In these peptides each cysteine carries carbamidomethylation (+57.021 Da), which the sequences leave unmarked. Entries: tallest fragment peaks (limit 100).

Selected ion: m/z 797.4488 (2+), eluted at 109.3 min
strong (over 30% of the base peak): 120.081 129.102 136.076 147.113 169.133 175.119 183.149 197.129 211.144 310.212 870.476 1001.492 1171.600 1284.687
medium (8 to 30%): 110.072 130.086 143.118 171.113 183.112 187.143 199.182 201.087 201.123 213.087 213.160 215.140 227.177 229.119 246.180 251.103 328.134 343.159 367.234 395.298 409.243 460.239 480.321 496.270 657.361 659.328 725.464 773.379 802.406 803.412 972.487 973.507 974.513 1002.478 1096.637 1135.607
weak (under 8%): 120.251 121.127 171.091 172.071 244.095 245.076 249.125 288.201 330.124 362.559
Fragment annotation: 147.113 y1, 246.180 y2, 409.243 y3, 496.270 y4, 773.379 y6, 1001.492 y8, 1171.600 y10, 1284.687 y11, 211.144 b2, 310.212 b3, 480.321 b5, 129.102 y1-H2O, 130.086 y1-NH3, 183.149 a2, 143.118 int LG-CO, 169.133 int PV-CO, 171.113 int LG, 197.129 int PV, 201.123 int VE-CO, 213.160 int VL, 229.119 int VE, 244.095 int EN, 251.103 int YS, 343.159 int VEN, 367.234 int PVLG, 136.076 imm Y
Rank 1: IPVLGIVENYSYVK
Posterior probability: 0.99
Mods: none | Chemical formula: C76H120N16O21 | Mass error: +1.0 ppm | Bond coverage: 10 of 13 | Observed mass: 1592.883 Da

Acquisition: Recorded for this sample: organism: human gut metagenome; material: feces. Protease for the digest: trypsin. These spectra were measured on Q Exactive HF.